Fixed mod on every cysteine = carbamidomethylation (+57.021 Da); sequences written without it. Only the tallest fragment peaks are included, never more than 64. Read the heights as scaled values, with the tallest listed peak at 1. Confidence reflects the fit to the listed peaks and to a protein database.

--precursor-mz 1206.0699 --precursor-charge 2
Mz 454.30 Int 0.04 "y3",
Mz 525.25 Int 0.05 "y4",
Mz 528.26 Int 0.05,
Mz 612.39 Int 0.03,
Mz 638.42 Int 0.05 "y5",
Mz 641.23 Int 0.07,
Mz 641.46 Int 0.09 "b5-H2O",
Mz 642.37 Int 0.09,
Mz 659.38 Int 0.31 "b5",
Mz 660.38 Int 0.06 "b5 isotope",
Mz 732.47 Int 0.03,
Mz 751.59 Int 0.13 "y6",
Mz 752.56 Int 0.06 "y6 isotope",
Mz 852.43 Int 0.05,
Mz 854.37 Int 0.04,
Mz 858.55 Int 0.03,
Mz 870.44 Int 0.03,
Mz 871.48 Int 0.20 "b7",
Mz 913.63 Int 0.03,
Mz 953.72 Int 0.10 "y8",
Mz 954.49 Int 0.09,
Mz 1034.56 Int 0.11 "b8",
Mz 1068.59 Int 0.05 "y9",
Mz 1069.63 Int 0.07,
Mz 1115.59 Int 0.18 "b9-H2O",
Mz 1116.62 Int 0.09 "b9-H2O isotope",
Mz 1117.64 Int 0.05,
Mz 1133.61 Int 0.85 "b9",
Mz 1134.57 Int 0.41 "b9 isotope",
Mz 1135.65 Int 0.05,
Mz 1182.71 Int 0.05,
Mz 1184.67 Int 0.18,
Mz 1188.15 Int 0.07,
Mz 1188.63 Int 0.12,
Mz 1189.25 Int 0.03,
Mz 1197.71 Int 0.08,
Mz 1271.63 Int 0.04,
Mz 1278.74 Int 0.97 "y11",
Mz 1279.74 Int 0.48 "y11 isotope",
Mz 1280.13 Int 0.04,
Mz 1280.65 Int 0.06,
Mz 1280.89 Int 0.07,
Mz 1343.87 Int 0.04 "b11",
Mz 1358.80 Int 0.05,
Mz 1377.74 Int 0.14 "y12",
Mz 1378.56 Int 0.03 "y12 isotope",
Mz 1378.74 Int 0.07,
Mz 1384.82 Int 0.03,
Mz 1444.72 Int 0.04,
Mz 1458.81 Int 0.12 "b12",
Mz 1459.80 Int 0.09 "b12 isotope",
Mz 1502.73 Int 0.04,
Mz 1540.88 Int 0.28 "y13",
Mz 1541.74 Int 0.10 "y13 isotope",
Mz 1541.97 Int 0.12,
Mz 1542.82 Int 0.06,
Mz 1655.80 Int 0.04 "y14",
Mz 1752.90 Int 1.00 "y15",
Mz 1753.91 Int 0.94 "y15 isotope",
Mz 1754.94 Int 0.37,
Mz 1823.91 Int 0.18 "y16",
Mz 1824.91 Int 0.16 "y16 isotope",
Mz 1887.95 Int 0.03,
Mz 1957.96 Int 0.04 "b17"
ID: HTYWAPDYVPLDSDILACFK (99%)
Mods: only the fixed ones; Chemical formula: C113H159N25O32S; Calculated mass: 2410.1304 Da; Precursor mass error: -2.1 ppm; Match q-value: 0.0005; Protein match: Ribulose bisphosphate carboxylase large chain (cbbL, A0A1E7YS71); Protein positions: 14-33; Taxon: Acidithiobacillus caldus; Observed mass: 2410.125 Da; Order not fixed by the main ion series: H1-W4, P10-L11, S13-D14, C18-K20

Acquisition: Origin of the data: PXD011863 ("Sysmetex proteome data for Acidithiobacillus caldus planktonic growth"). The sample is from Acidithiobacillus caldus. Part of a biomining project studying planktonic and mineral-attached (biofilm) cells of acidophilic bacteria during chalcopyrite bioleaching, alone or in combinations and inoculation orders. This dataset holds proteomes of planktonic Acidithiobacillus caldus cells. Sample details: material: planktonic cells. Digestion: trypsin. Instrument | LTQ Orbitrap Elite. Low-resolution MS/MS; allow 0.5 m/z on fragment masses.